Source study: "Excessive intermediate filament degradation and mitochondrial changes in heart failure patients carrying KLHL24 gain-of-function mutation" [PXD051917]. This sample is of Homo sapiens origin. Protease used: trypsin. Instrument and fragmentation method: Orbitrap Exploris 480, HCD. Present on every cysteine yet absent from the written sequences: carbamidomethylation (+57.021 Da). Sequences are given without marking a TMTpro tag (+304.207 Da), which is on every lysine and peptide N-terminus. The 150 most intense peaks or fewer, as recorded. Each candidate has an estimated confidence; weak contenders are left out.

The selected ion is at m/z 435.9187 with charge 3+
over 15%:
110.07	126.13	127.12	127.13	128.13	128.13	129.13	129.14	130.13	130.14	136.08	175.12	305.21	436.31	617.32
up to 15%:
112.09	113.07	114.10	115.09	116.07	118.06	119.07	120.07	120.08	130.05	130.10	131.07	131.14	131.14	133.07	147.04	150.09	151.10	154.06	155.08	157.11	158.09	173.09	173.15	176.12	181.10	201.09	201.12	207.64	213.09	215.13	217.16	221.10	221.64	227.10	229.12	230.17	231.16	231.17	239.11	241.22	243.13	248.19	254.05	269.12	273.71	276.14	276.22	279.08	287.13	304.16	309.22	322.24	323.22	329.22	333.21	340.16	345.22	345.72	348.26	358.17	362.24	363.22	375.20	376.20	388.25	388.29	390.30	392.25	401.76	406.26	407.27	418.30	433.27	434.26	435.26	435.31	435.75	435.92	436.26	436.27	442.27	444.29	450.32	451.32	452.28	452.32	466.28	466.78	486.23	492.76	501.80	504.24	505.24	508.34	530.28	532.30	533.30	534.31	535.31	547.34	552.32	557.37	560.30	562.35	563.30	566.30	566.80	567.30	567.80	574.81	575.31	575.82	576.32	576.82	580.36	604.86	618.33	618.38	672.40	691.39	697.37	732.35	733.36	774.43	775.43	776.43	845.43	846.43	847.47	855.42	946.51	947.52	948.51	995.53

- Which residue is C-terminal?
  Arginine (R)

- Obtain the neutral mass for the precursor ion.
  With 1.00728 as the proton mass, (m/z − 1.00728) × 3 = 1304.734 Da.

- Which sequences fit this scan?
  RLDIEAER
Estimated confidence: 0.99

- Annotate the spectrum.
  - reporter ion, 127.13
- reporter ion, 130.14
- reporter ion, 128.13
- reporter ion, 128.13
- reporter ion, 130.13
- reporter ion, 129.14
- reporter ion, 127.12
- reporter ion, 126.13
- reporter ion, 129.13
- y1, 175.12
- whole tag, 305.21
- y5, 617.32
- b3++, 345.22
- y4, 504.24
- precursor+++, 435.92
- y1-NH3, 158.09
- y3, 375.20
- y6, 732.35
- imm R-NH3, 112.09
- y7, 845.43
- b5++, 466.28
- b3-NH3, 672.40
- reporter ion, 131.14
- b1++, 231.16
- reporter ion, 131.14
- precursor+++ M+1, 436.26
- y7 M+1, 846.43
- y5 M+1, 618.33
- y6 M+1, 733.36
- y1 M+1, 176.12
- b3++ M+1, 345.72
- y2-NH3, 287.13
- b5++ M+1, 466.78
- b6++, 501.80
- y4-H2O, 486.23
- y4 M+1, 505.24
- b2-NH3, 557.37
- y2, 304.16
- y1-H2O, 157.11
- b4++, 401.76
- y3-NH3, 358.17
- y3 M+1, 376.20

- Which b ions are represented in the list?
  b1, b3, b4, b5 and b6.

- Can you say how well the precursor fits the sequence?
  The error is -2.3 ppm, given a calculated m/z of 435.9197.

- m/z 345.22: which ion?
  The peak at m/z 345.22 is assigned to b3++, which represents the first 3 residues (RLD), charge 2+.